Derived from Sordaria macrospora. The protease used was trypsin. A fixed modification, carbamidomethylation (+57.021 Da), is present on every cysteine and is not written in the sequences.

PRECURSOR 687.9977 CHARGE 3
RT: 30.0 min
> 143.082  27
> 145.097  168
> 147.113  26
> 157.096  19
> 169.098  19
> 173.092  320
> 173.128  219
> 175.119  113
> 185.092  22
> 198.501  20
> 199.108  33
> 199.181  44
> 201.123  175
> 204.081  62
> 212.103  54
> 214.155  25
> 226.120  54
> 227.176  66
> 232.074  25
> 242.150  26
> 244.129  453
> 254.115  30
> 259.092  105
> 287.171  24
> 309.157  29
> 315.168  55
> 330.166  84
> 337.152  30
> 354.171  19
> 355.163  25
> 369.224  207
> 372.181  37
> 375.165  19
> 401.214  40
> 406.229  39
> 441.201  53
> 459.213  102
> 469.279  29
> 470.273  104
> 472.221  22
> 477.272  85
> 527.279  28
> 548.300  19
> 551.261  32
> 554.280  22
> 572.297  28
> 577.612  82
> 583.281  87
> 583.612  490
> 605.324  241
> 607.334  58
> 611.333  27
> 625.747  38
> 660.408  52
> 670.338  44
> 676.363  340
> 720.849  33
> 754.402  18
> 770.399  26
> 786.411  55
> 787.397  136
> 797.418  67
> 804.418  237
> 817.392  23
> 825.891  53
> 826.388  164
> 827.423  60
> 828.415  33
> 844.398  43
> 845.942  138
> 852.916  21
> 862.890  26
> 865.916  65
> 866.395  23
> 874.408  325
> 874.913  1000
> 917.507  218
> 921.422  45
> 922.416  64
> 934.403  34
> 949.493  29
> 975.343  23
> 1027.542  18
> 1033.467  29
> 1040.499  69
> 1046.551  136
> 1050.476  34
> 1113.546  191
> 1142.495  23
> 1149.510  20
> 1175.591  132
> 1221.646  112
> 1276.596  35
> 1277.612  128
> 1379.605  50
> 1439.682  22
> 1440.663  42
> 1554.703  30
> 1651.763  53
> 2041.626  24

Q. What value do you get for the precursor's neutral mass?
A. 2060.971 Da, from (m/z − 1.00728) × 3.

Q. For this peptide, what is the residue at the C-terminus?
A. R = arginine.

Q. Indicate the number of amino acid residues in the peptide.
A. It contains 19 residues.

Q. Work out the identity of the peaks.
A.
| m/z | ion |
|---|---|
| 175.12 | y1 +R |
| 369.22 | y3 +PP |
| 470.27 | y4 +T |
| 607.33 | y5 +H |
| 770.40 | y6 +Y |
| 827.42 | y7 +G |
| 1113.55 | y10 +SAQ |
| 1276.60 | y11 +Y |
| 1439.68 | y12 +Y |
| 825.89 | y14 2+ +PN |
| 874.41 | y15 2+ +P |
| 173.09 | b2 +TA |
| 244.13 | b3 +A |
| 315.17 | b4 +A |
| 865.92 | y15-NH3 2+ |
| 226.12 | b3-H2O |
| 145.10 | a2 |
| 287.17 | a4 |
| 309.16 | internal PPN |
| 375.17 | internal PNY |
| 472.22 | internal PPNY |

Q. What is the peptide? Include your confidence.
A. TAAAPPNYYSAQGYHTPPR
Match confidence: 99%
Another precursor seems to contribute: SLEELQAGAASTAK (2+), giving y1 147.11, b2 201.12, b3 330.17, y4 406.23, b4 459.21, b5 572.30, y7 605.32, y8 676.36, y9 804.42, b8 828.42, y10 917.51, y11 1046.55, y12 1175.59